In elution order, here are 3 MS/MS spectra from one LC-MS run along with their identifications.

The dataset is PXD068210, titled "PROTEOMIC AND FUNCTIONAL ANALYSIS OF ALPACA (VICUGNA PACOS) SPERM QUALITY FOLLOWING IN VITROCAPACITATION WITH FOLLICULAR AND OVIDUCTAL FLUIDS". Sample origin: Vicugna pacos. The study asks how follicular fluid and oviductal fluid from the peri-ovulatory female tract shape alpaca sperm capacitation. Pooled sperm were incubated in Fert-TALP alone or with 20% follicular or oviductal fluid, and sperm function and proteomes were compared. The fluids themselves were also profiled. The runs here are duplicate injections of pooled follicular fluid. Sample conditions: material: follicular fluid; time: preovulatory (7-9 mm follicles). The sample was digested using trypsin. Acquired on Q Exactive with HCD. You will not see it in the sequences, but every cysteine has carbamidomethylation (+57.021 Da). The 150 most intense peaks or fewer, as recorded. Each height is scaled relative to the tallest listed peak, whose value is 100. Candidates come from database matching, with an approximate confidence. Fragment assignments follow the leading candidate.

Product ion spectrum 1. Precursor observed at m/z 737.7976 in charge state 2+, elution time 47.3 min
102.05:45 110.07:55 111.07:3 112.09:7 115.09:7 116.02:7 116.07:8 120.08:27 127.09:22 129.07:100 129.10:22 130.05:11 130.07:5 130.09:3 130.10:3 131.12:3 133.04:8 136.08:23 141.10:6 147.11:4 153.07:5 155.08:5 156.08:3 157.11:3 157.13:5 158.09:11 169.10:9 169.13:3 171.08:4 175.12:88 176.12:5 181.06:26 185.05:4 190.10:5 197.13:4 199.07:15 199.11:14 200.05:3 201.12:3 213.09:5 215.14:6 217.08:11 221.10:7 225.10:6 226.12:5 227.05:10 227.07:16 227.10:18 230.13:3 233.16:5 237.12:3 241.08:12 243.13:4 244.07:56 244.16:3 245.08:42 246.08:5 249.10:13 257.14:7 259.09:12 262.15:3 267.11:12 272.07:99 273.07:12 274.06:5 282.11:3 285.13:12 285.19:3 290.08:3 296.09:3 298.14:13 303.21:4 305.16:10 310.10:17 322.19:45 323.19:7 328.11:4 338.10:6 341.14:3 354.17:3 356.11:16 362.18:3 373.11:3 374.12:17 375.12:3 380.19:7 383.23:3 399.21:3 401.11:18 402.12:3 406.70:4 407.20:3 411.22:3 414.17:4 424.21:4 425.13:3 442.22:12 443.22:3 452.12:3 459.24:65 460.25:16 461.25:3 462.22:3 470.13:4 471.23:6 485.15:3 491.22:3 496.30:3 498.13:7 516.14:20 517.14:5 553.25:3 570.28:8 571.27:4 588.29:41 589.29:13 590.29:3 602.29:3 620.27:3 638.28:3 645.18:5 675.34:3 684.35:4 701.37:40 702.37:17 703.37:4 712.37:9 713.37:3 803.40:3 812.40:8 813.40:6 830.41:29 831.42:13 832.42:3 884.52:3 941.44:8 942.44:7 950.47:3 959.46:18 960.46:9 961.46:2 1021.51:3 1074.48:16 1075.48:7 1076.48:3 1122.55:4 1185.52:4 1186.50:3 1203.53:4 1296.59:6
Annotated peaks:
m/z 102.05: E immonium
m/z 110.07: H immonium
m/z 111.07: H immonium isotope
m/z 112.09: R-NH3 immonium
m/z 120.08: F immonium
m/z 133.04: C(cam) immonium
m/z 157.11: y1-H2O
m/z 158.09: y1-NH3
m/z 175.12: y1
m/z 176.12: y1 isotope
m/z 215.14: EL-CO internal
m/z 217.08: ED-CO internal
m/z 227.07: ED-H2O internal
m/z 241.08: EE-H2O internal
m/z 243.13: EL internal
m/z 244.07: a2
m/z 245.08: ED internal
m/z 246.08: ED internal isotope
m/z 249.10: EH-H2O internal
m/z 257.14: HF-CO internal
m/z 259.09: EE internal
m/z 267.11: EH internal
m/z 272.07: b2
m/z 273.07: b2 isotope
m/z 285.13: HF internal
m/z 290.08: CE internal
m/z 305.16: y2-NH3
m/z 322.19: y2
m/z 323.19: y2 isotope
m/z 356.11: EDE-H2O internal
m/z 362.18: LEH-H2O internal
m/z 373.11: a3
m/z 374.12: EDE internal
m/z 375.12: EDE internal isotope
m/z 380.19: LEH internal
m/z 401.11: b3
m/z 402.12: b3 isotope
m/z 406.70: y6-H2O++
m/z 407.20: y6-NH3++
m/z 414.17: EHF internal
m/z 442.22: y3-NH3
m/z 443.22: y3-NH3 isotope
m/z 459.24: y3
m/z 460.25: y3 isotope
m/z 461.25: y3 2nd isotope
m/z 471.23: y7-H2O++
m/z 498.13: b4-H2O
m/z 516.14: b4
m/z 517.14: b4 isotope
m/z 570.28: y4-H2O
m/z 588.29: y4
m/z 589.29: y4 isotope
m/z 590.29: y4 2nd isotope
m/z 645.18: b5
m/z 684.35: y5-NH3
m/z 701.37: y5
m/z 702.37: y5 isotope
m/z 703.37: y5 2nd isotope
m/z 812.40: y6-H2O
m/z 813.40: y6-H2O isotope
m/z 830.41: y6
m/z 831.42: y6 isotope
m/z 832.42: y6 2nd isotope
m/z 941.44: y7-H2O
m/z 942.44: y7-H2O isotope
m/z 959.46: y7
m/z 960.46: y7 isotope
m/z 961.46: y7 2nd isotope
m/z 1074.48: y8
m/z 1075.48: y8 isotope
m/z 1076.48: y8 2nd isotope
m/z 1185.52: y9-H2O
m/z 1186.50: y9-NH3
m/z 1203.53: y9
Call: (pyro)-QCEDEELEHFR, probability 99%
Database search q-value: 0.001
Protein: Complement component C7 (C7, A0ABM5D1R9)

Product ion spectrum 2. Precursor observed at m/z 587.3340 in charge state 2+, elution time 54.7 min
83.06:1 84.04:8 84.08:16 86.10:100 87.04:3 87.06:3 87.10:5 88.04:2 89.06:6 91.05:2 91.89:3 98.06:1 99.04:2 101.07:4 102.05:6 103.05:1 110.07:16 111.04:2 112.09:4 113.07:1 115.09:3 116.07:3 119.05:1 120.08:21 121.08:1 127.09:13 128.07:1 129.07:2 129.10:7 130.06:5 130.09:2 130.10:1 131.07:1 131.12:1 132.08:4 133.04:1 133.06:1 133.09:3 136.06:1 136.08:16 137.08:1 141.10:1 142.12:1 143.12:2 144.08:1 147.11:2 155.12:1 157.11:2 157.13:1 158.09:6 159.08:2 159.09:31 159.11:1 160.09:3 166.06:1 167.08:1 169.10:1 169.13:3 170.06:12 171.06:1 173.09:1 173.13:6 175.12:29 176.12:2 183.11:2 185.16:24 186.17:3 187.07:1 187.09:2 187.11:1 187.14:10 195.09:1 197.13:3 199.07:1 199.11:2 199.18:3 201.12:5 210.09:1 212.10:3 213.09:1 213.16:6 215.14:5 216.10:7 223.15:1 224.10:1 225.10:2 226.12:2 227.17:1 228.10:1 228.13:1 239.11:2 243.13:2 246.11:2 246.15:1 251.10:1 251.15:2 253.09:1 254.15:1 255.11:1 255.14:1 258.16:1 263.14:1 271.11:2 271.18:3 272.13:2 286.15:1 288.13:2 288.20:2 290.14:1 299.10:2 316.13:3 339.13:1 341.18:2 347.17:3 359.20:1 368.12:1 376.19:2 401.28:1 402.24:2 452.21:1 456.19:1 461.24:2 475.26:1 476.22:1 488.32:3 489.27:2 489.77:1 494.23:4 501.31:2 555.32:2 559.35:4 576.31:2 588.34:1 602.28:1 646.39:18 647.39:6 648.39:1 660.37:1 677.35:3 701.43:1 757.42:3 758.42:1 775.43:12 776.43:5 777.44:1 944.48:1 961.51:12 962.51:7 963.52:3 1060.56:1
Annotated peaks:
m/z 84.04: E-H2O immonium
m/z 86.10: L/I immonium
m/z 87.10: L/I immonium isotope
m/z 102.05: E immonium
m/z 112.09: R-NH3 immonium
m/z 157.11: y1-H2O
m/z 158.09: y1-NH3
m/z 159.08: SA internal
m/z 159.09: W immonium
m/z 160.09: W immonium isotope
m/z 173.13: SL-CO internal
m/z 175.12: y1
m/z 176.12: y1 isotope
m/z 183.11: SL-H2O internal
m/z 185.16: a2
m/z 186.17: a2 isotope
m/z 199.18: LL-CO internal
m/z 201.12: SL internal
m/z 213.16: b2
m/z 227.17: LL internal
m/z 228.10: SAS-H2O internal
m/z 246.11: SAS internal
m/z 258.16: VW-CO internal
m/z 271.18: y2-NH3
m/z 286.15: VW internal
m/z 288.13: WE-CO internal
m/z 288.20: y2
m/z 316.13: WE internal
m/z 401.28: y3
m/z 488.32: y4
m/z 559.35: y5
m/z 646.39: y6
m/z 647.39: y6 isotope
m/z 648.39: y6 2nd isotope
m/z 757.42: y7-H2O
m/z 758.42: y7-H2O isotope
m/z 775.43: y7
m/z 776.43: y7 isotope
m/z 777.44: y7 2nd isotope
m/z 944.48: y8-NH3
m/z 961.51: y8
m/z 962.51: y8 isotope
m/z 963.52: y8 2nd isotope
Call: IVWESASLLR, probability 99%
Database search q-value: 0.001
Protein: Complement C3 (C3, A0A6I9IV73)

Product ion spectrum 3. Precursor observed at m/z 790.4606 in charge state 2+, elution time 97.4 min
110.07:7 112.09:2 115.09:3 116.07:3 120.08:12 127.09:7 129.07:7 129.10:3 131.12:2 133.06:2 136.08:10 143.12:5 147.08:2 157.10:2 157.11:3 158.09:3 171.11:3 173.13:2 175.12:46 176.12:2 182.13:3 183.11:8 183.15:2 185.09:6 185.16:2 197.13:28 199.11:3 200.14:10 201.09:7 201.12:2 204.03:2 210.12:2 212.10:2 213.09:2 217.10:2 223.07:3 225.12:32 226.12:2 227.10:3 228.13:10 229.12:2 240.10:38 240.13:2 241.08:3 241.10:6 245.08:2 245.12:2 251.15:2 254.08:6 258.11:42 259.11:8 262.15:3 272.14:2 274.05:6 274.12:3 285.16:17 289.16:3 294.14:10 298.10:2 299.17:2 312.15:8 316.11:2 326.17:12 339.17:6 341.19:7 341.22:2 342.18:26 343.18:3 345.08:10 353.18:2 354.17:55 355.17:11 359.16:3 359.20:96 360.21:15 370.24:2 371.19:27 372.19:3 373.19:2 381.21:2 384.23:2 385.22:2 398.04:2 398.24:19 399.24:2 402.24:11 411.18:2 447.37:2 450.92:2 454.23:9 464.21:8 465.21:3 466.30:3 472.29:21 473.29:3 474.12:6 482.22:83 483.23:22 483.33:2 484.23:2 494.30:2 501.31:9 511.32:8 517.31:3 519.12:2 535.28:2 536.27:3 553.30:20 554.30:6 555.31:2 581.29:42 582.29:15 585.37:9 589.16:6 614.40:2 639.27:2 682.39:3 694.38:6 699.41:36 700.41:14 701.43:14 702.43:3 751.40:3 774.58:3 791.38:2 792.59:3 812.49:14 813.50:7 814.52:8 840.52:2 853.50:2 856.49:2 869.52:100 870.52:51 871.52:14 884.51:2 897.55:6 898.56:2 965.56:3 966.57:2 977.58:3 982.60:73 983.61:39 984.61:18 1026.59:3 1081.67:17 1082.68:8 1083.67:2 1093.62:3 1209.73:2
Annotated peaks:
m/z 112.09: R-NH3 immonium
m/z 143.12: IG-CO internal
m/z 157.10: PS-CO internal
m/z 157.11: y1-H2O
m/z 158.09: y1-NH3
m/z 171.11: IG internal
m/z 175.12: y1
m/z 176.12: y1 isotope
m/z 185.09: PS internal
m/z 200.14: QV-CO internal
m/z 225.12: b2-NH3
m/z 228.13: QV internal
m/z 240.10: EQ-H2O internal
m/z 241.10: EQ-H2O internal isotope
m/z 245.12: y2-NH3
m/z 258.11: EQ internal
m/z 259.11: EQ internal isotope
m/z 262.15: y2
m/z 285.16: GIN internal
m/z 341.19: y3-H2O
m/z 342.18: y3-NH3
m/z 343.18: y3-NH3 isotope
m/z 353.18: b3-H2O
m/z 354.17: b3-NH3
m/z 355.17: b3-NH3 isotope
m/z 359.20: y3
m/z 360.21: y3 isotope
m/z 371.19: b3
m/z 372.19: b3 isotope
m/z 398.24: y7-NH3++
m/z 472.29: y4
m/z 473.29: y4 isotope
m/z 482.22: b4-NH3
m/z 483.23: b4-NH3 isotope
m/z 484.23: b4-NH3 2nd isotope
m/z 581.29: b5-NH3
m/z 582.29: b5-NH3 isotope
m/z 585.37: y5
m/z 682.39: y6-NH3
m/z 694.38: b6-NH3
m/z 699.41: y6
m/z 700.41: y6 isotope
m/z 751.40: b7-NH3
m/z 812.49: y7
m/z 813.50: y7 isotope
m/z 869.52: y8
m/z 870.52: y8 isotope
m/z 871.52: y8 2nd isotope
m/z 982.60: y9
m/z 983.61: y9 isotope
m/z 984.61: y9 2nd isotope
m/z 1081.67: y10
m/z 1082.68: y10 isotope
m/z 1083.67: y10 2nd isotope
m/z 1209.73: y11
Call: QLEQVIGINLLPSR, probability 90%; else QELQVIGINLLPSR, probability 5%
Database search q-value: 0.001
Protein: Fibrinogen alpha chain (FGA, A0A6J0AUI1)